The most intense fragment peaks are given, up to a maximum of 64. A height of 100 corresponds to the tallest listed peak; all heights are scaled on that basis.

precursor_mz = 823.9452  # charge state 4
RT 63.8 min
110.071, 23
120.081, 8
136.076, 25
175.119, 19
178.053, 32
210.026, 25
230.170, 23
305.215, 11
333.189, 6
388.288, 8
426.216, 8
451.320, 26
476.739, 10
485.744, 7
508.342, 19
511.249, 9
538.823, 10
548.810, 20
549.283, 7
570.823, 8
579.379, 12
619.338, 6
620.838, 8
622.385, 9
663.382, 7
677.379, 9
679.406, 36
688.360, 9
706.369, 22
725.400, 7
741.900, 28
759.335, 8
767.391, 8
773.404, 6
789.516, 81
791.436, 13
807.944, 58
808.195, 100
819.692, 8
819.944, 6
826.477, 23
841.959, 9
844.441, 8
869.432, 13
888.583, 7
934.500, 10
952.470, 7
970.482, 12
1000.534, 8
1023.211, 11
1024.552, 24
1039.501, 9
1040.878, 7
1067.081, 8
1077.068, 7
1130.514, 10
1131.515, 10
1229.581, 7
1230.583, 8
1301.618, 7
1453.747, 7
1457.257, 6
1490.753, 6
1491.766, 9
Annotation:
175.12  y(1) +R
333.19  y(3) +SA
570.82  y(7)(2+)
549.28  b(2) +(+304.21)-ED
548.81  b(4)(2+) +K(+304.21)D
620.84  b(6)(2+) +GS
677.38  b(7)(2+) +L
741.90  b(8)(2+) +E
791.44  b(9)(2+) +V
841.96  b(10)(2+) +T
934.50  b(12)(2+) +GQ
1077.07  b(15)(2+) +LGD
1024.55  y(6)-17
538.82  y(7)-64(2+)
807.94  precursor-64(4+)
819.69  precursor-17(4+)
305.22  whole tag
808.20  precursor-64(4+) 13C
819.94  precursor-17(4+) 13C
Call: (+304.21)-EDK(+304.21)DGSLEVTGQLGDVM(+15.99)K(+304.21)ESAR, probability 99%
Mods: a TMTpro tag on the N-terminus, a TMTpro tag on K3, oxidation on M17 and a TMTpro tag on K18
Monoisotopic mass: 3291.7438 Da
Mass error: +2.4 ppm
Share of listed intensity explained: 37%
Bonds covered: 11 of 21
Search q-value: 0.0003
Protein match: Lon protease homolog, mitochondrial (Lonp1, Q8CGK3)
Location: 783-804
Organism: Mus musculus

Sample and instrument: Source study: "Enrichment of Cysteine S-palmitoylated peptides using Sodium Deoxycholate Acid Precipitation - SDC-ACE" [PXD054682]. The study's record names Acyrthosiphon pisum and Mus musculus. The protease here was trypsin. Fragmentation | HCD.